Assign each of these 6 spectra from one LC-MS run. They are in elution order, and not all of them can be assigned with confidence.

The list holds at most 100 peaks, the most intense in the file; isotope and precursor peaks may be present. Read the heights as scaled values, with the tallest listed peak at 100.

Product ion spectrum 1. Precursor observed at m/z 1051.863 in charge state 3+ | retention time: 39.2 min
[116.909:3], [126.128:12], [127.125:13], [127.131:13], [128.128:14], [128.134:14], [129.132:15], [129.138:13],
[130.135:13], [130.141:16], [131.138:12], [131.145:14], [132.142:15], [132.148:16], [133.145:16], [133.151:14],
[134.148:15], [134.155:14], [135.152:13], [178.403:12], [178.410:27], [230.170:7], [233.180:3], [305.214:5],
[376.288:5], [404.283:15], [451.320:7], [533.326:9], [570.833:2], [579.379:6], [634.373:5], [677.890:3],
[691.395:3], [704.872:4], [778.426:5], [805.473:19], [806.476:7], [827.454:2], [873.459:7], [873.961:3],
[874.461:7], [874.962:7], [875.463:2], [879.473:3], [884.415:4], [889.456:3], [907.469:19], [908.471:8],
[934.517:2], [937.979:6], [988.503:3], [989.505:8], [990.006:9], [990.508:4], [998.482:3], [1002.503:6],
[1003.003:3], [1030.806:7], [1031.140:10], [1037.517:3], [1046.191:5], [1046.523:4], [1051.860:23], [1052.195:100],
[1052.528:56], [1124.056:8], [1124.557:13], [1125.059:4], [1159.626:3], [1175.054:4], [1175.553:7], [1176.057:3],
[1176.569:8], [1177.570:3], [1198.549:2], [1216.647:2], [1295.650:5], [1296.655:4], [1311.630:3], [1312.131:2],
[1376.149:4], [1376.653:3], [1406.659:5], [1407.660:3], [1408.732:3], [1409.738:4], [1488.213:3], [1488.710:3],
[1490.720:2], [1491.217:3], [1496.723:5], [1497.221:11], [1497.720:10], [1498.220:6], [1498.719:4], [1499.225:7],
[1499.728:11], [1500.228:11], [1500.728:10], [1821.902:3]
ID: [TMTpro]-VETGSEPGDTEPLELGGPGAEPEQK[TMTpro] with a sodium ion in place of a proton (+21.982 Da); the site is not settled
Confidence: 0.90
Assigned peaks: [(126.13, "tag reporter"), (127.13, "tag reporter"), (127.13, "tag reporter"), (128.13, "tag reporter"), (128.13, "tag reporter"), (129.13, "tag reporter"), (129.14, "tag reporter"), (130.14, "tag reporter"), (130.14, "tag reporter"), (131.14, "tag reporter"), (131.15, "tag reporter"), (132.14, "tag reporter"), (132.15, "tag reporter"), (133.15, "tag reporter"), (133.15, "tag reporter"), (134.15, "tag reporter"), (134.16, "tag reporter"), (135.15, "tag reporter"), (305.21, "whole tag"), (376.29, "a1"), (404.28, "b1"), (451.32, "y1"), (533.33, "b2"), (579.38, "y2"), (634.37, "b3"), (691.40, "b4"), (778.43, "b5"), (805.47, "y4"), (806.48, "y4 M+1"), (879.47, "a6"), (889.46, "b6-H2O"), (907.47, "b6"), (908.47, "b6 M+1"), (934.52, "y5"), (989.51, "y16 2+"), (990.01, "y16 2+ M+1"), (990.51, "y16 2+ M+2"), (1046.19, "parent-NH3 3+"), (1046.52, "parent-NH3 3+ M+1"), (1051.86, "parent 3+"), (1124.06, "y19 2+"), (1124.56, "y19 2+ M+1"), (1125.06, "y19 2+ M+2"), (1159.63, "y8"), (1176.57, "b9"), (1177.57, "b9 M+1"), (1216.65, "y9"), (1406.66, "b11"), (1407.66, "b11 M+1")]

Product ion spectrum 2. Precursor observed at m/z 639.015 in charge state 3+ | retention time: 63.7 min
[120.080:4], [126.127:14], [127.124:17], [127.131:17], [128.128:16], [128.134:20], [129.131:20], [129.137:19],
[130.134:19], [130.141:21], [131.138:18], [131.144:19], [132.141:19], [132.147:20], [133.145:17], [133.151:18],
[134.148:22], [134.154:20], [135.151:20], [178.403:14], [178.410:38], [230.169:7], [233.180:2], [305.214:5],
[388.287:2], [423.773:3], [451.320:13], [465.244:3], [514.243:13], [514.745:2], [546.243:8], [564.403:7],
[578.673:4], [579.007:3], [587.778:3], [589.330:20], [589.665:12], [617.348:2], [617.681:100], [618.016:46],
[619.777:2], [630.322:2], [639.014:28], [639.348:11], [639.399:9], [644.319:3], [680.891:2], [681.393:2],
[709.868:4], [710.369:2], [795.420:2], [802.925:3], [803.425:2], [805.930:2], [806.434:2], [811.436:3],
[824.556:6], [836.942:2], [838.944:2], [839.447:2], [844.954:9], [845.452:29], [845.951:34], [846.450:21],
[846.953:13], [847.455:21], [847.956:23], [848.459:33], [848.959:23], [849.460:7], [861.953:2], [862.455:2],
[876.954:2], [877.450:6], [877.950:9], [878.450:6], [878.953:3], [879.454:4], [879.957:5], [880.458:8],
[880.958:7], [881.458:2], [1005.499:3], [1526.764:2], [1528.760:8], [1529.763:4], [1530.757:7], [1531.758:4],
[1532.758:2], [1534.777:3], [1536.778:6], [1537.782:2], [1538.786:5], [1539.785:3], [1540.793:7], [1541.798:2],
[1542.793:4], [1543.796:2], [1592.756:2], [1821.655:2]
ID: [TMTpro]-C[Carbamidomethyl]M[Oxidation]QLTDFILK[TMTpro] with a sodium ion in place of a proton (+21.982 Da) (unlocalised)
Confidence: 0.40
Assigned peaks: [(120.08, "F immonium"), (126.13, "tag reporter"), (127.12, "tag reporter"), (127.13, "tag reporter"), (128.13, "tag reporter"), (128.13, "tag reporter"), (129.13, "tag reporter"), (129.14, "tag reporter"), (130.13, "tag reporter"), (130.14, "tag reporter"), (131.14, "tag reporter"), (131.14, "tag reporter"), (132.14, "tag reporter"), (132.15, "tag reporter"), (133.15, "tag reporter"), (133.15, "tag reporter"), (134.15, "tag reporter"), (134.15, "tag reporter"), (135.15, "tag reporter"), (305.21, "whole tag"), (451.32, "y1"), (465.24, "b1"), (564.40, "y2"), (617.68, "parent-CH4SO 3+"), (618.02, "parent-CH4SO 3+ M+1"), (639.01, "parent 3+"), (639.35, "parent 3+ M+1"), (824.56, "y4")]

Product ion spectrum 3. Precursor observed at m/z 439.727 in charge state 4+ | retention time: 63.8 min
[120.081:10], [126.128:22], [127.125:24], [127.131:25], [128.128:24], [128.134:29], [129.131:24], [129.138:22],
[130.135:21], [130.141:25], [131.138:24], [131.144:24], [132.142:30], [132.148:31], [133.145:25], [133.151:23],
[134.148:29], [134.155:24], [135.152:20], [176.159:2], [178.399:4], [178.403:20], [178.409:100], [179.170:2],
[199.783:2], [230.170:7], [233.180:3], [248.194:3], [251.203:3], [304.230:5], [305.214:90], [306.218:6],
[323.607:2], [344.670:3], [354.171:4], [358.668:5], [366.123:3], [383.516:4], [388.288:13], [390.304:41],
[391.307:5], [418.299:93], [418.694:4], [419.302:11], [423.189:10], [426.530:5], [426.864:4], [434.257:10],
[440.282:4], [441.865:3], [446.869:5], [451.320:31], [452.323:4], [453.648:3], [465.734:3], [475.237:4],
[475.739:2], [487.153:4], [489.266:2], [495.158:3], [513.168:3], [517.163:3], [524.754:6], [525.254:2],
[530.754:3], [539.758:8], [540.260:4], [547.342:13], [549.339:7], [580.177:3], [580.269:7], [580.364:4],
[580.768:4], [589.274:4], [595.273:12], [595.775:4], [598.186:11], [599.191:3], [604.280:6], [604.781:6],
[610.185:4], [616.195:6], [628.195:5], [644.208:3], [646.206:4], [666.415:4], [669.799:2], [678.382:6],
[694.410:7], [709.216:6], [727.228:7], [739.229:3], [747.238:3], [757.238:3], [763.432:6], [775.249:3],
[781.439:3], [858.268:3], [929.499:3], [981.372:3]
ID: [TMTpro]-LMEEIMSEK[TMTpro] with a calcium ion in place of two protons (+37.947 Da); the site is not settled
Confidence: 0.90
Assigned peaks: [(126.13, "tag reporter"), (127.13, "tag reporter"), (127.13, "tag reporter"), (128.13, "tag reporter"), (128.13, "tag reporter"), (129.13, "tag reporter"), (129.14, "tag reporter"), (130.14, "tag reporter"), (130.14, "tag reporter"), (131.14, "tag reporter"), (131.14, "tag reporter"), (132.14, "tag reporter"), (132.15, "tag reporter"), (133.15, "tag reporter"), (133.15, "tag reporter"), (134.15, "tag reporter"), (134.16, "tag reporter"), (135.15, "tag reporter"), (305.21, "whole tag"), (306.22, "whole tag M+1"), (390.30, "a1"), (391.31, "a1 M+1"), (418.30, "b1"), (419.30, "b1 M+1"), (451.32, "y1"), (452.32, "y1 M+1"), (530.75, "y6-H2O 2+"), (539.76, "y6 2+"), (540.26, "y6 2+ M+1"), (549.34, "b2"), (580.36, "y2"), (595.27, "y7-H2O 2+"), (595.78, "y7-H2O 2+ M+1"), (604.28, "y7 2+"), (604.78, "y7 2+ M+1"), (669.80, "y8 2+"), (678.38, "b3")]

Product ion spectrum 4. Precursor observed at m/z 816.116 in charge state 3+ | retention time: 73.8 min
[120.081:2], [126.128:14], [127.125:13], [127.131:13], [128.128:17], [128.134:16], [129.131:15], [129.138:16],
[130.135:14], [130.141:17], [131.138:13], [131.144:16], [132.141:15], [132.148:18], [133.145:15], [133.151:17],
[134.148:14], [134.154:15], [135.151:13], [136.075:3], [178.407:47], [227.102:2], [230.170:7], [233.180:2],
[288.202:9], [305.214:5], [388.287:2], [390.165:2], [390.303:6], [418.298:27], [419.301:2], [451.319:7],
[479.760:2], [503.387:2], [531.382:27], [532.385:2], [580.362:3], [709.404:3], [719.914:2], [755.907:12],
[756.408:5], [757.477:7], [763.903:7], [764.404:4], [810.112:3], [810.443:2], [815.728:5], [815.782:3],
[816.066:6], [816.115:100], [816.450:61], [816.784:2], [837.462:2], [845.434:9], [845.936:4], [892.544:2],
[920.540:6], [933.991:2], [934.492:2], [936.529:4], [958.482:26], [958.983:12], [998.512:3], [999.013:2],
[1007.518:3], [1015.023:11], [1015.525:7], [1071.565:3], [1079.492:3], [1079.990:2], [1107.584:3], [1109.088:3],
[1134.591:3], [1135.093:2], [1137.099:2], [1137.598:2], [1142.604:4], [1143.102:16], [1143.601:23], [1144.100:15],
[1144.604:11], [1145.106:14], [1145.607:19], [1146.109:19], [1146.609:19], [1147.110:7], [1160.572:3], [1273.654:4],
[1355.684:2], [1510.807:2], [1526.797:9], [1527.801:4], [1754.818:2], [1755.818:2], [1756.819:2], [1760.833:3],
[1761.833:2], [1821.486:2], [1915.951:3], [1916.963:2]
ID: [TMTpro]-LLPEYPGVLSDVQEEK[TMTpro] + a sodium ion in place of a proton (+21.982 Da) (site open)
Confidence: 0.90
Assigned peaks: [(126.13, "tag reporter"), (127.13, "tag reporter"), (127.13, "tag reporter"), (128.13, "tag reporter"), (128.13, "tag reporter"), (129.13, "tag reporter"), (129.14, "tag reporter"), (130.14, "tag reporter"), (130.14, "tag reporter"), (131.14, "tag reporter"), (131.14, "tag reporter"), (132.14, "tag reporter"), (132.15, "tag reporter"), (133.15, "tag reporter"), (133.15, "tag reporter"), (134.15, "tag reporter"), (134.15, "tag reporter"), (135.15, "tag reporter"), (136.08, "Y immonium"), (227.10, "PE internal"), (305.21, "whole tag"), (390.17, "PEY internal"), (390.30, "a1"), (418.30, "b1"), (419.30, "b1 M+1"), (451.32, "y1"), (503.39, "a2"), (531.38, "b2"), (532.39, "b2 M+1"), (580.36, "y2"), (709.40, "y3"), (757.48, "b4"), (763.90, "y11 2+"), (764.40, "y11 2+ M+1"), (810.11, "parent-H2O 3+"), (810.44, "parent-H2O 3+ M+1"), (816.12, "parent 3+"), (816.45, "parent 3+ M+1"), (816.78, "parent 3+ M+2"), (837.46, "y4"), (845.43, "y12 2+"), (845.94, "y12 2+ M+1"), (892.54, "a5"), (920.54, "b5"), (936.53, "y5"), (958.48, "y14 2+"), (958.98, "y14 2+ M+1"), (1015.02, "y15 2+"), (1015.53, "y15 2+ M+1"), (1160.57, "y7"), (1273.65, "y8"), (1510.81, "b11"), (1526.80, "y11"), (1527.80, "y11 M+1"), (1915.95, "y14"), (1916.96, "y14 M+1")]

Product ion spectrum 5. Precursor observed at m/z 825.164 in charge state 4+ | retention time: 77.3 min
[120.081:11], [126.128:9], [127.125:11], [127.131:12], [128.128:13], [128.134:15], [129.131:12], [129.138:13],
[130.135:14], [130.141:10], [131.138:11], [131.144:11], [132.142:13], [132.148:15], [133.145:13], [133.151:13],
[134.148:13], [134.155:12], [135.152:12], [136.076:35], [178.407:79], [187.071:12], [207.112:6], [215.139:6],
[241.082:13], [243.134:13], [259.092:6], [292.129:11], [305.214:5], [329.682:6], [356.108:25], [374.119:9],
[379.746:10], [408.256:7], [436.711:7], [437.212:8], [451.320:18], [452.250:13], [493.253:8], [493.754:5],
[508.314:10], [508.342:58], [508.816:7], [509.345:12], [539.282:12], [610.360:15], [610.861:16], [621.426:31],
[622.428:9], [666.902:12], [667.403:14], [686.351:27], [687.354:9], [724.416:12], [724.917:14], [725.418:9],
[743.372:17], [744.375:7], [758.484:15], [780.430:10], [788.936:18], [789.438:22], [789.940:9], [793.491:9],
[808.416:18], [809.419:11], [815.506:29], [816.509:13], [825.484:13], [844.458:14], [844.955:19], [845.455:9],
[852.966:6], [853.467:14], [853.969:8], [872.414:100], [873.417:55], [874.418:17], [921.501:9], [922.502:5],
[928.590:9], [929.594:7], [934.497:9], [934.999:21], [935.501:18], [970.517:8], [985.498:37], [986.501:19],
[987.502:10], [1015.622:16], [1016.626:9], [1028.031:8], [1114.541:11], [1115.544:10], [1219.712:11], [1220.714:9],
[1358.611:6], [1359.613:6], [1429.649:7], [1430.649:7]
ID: [TMTpro]-M[Oxidation]SFGEIEEDAYQEDLGFSLGHLGK[TMTpro] via the M+1 peak
Confidence: 0.99
Assigned peaks: [(120.08, "F immonium"), (126.13, "tag reporter"), (127.13, "tag reporter"), (127.13, "tag reporter"), (128.13, "tag reporter"), (128.13, "tag reporter"), (129.13, "tag reporter"), (129.14, "tag reporter"), (130.14, "tag reporter"), (130.14, "tag reporter"), (131.14, "tag reporter"), (131.14, "tag reporter"), (132.14, "tag reporter"), (132.15, "tag reporter"), (133.15, "tag reporter"), (133.15, "tag reporter"), (134.15, "tag reporter"), (134.16, "tag reporter"), (135.15, "tag reporter"), (136.08, "Y immonium"), (187.07, "GE internal"), (215.14, "EI-CO internal"), (241.08, "EE-H2O internal"), (243.13, "EI internal"), (259.09, "EE internal"), (292.13, "YQ internal"), (305.21, "whole tag"), (356.11, "EED-H2O internal"), (374.12, "EED internal"), (379.75, "y4 2+"), (408.26, "y5 2+"), (451.32, "y1"), (452.25, "b1"), (508.31, "y7 2+"), (508.34, "y2"), (508.82, "y7 2+ M+1"), (509.35, "y2 M+1"), (539.28, "b2"), (610.36, "y9 2+"), (610.86, "y9 2+ M+1"), (621.43, "y3"), (622.43, "y3 M+1"), (666.90, "y10 2+"), (667.40, "y10 2+ M+1"), (686.35, "b3"), (687.35, "b3 M+1"), (724.42, "y11 2+"), (724.92, "y11 2+ M+1"), (725.42, "y11 2+ M+2"), (743.37, "b4"), (744.38, "b4 M+1"), (758.48, "y4"), (780.43, "y12-NH3 2+"), (788.94, "y12 2+"), (789.44, "y12 2+ M+1"), (789.94, "y12 2+ M+2"), (808.42, "b5-CH4SO"), (809.42, "b5-CH4SO M+1"), (815.51, "y5"), (816.51, "y5 M+1"), (844.46, "y13-NH3 2+"), (844.96, "y13-NH3 2+ M+1"), (845.46, "y13-NH3 2+ M+2"), (852.97, "y13 2+"), (853.47, "y13 2+ M+1"), (853.97, "y13 2+ M+2"), (872.41, "b5"), (873.42, "b5 M+1"), (874.42, "b5 M+2"), (921.50, "b6-CH4SO"), (922.50, "b6-CH4SO M+1"), (928.59, "y6"), (929.59, "y6 M+1"), (934.50, "y14 2+"), (935.00, "y14 2+ M+1"), (935.50, "y14 2+ M+2"), (985.50, "b6"), (986.50, "b6 M+1"), (987.50, "b6 M+2"), (1015.62, "y7"), (1016.63, "y7 M+1"), (1114.54, "b7"), (1115.54, "b7 M+1"), (1219.71, "y9"), (1220.71, "y9 M+1"), (1358.61, "b9"), (1359.61, "b9 M+1"), (1429.65, "b10"), (1430.65, "b10 M+1")]

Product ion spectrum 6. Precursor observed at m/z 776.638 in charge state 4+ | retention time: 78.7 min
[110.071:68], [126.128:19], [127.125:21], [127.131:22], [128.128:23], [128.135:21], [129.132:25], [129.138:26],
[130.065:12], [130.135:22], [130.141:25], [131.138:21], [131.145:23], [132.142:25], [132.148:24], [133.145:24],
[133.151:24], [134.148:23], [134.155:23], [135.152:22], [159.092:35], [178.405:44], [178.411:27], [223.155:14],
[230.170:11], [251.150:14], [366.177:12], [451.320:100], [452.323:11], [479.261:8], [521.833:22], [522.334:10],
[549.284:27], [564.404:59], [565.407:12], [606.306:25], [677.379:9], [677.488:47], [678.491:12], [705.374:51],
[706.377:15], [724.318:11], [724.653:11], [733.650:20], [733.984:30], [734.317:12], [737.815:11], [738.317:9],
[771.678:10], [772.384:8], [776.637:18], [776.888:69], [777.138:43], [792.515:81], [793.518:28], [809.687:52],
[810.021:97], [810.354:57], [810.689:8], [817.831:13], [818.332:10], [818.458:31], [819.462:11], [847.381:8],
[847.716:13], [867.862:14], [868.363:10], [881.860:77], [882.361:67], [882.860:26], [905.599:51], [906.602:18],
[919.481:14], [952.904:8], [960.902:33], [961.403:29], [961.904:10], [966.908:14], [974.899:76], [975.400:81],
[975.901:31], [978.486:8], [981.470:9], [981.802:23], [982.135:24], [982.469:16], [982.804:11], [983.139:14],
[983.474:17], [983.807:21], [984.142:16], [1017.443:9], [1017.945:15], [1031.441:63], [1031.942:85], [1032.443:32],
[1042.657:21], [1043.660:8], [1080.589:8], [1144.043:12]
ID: [TMTpro]-EDGVLC[Carbamidomethyl]C[Carbamidomethyl]QGEC[Carbamidomethyl]QWLHLDLIK[TMTpro], carrying a sodium ion in place of a proton (+21.982 Da) at an undetermined site
Confidence: 0.90
Assigned peaks: [(110.07, "H immonium"), (126.13, "tag reporter"), (127.13, "tag reporter"), (127.13, "tag reporter"), (128.13, "tag reporter"), (128.14, "tag reporter"), (129.13, "tag reporter"), (129.14, "tag reporter"), (130.14, "tag reporter"), (130.14, "tag reporter"), (131.14, "tag reporter"), (131.15, "tag reporter"), (132.14, "tag reporter"), (132.15, "tag reporter"), (133.15, "tag reporter"), (133.15, "tag reporter"), (134.15, "tag reporter"), (134.16, "tag reporter"), (135.15, "tag reporter"), (159.09, "W immonium"), (223.16, "LH-CO internal"), (251.15, "LH internal"), (366.18, "HLD internal"), (451.32, "y1"), (452.32, "y1 M+1"), (479.26, "LHLD internal"), (521.83, "y6 2+"), (522.33, "y6 2+ M+1"), (549.28, "b2"), (564.40, "y2"), (565.41, "y2 M+1"), (606.31, "b3"), (677.38, "a4"), (677.49, "y3"), (678.49, "y3 M+1"), (705.37, "b4"), (706.38, "b4 M+1"), (772.38, "parent-NH3 4+"), (776.64, "parent 4+"), (792.52, "y4"), (793.52, "y4 M+1"), (818.46, "b5"), (819.46, "b5 M+1"), (905.60, "y5"), (906.60, "y5 M+1"), (919.48, "y12 2+"), (978.49, "b6"), (1042.66, "y6"), (1043.66, "y6 M+1")]

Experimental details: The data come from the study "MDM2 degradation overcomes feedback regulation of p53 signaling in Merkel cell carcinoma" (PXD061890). Sample organism: Homo sapiens. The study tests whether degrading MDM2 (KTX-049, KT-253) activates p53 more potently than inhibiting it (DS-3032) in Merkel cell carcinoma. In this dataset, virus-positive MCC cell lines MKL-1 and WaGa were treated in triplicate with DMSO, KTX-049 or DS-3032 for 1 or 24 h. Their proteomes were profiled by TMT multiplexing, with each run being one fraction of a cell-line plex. Proteins were subjected to digestion with trypsin. Run on Orbitrap Fusion Lumos, fragmented with HCD.